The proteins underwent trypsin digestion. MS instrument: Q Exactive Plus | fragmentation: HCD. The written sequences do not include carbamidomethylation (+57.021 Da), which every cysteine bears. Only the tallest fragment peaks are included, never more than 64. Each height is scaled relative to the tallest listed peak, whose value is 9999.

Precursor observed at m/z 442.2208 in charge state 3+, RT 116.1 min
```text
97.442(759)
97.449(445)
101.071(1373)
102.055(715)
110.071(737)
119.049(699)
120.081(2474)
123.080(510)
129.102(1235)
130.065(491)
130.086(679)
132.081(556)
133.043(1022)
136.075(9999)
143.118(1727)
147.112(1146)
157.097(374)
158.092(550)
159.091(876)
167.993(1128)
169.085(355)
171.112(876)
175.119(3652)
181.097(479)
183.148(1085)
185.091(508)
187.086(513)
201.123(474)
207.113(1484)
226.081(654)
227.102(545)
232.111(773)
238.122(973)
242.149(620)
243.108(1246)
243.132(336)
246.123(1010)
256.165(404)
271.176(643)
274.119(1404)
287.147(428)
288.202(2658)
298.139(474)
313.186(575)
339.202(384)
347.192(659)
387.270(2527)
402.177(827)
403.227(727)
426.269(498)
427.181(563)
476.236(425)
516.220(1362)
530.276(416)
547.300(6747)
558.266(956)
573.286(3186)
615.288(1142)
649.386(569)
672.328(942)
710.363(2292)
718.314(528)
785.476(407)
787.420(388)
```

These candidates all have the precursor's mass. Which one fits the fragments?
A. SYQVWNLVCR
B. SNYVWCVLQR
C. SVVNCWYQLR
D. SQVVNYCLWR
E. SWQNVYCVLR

The answer is E, SWQNVYCVLR. The matched b and y ions number 2 for A, 1 for B, 2 for C, 1 for D and 9 for E.

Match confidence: 98%
Fragment ions: {"y1": 175.119, "y2": 288.202, "y3": 387.270, "y4": 547.300, "y5": 710.363, "b2": 274.119, "b3": 402.177, "b4": 516.220, "b5": 615.288, "y1-17": 158.092, "y2-17": 271.176, "y4-17": 530.276, "a2": 246.123, "internal-QN": 243.108, "immonium Q": 101.071, "immonium C(cam)": 133.043, "immonium Y": 136.075, "immonium W": 159.091}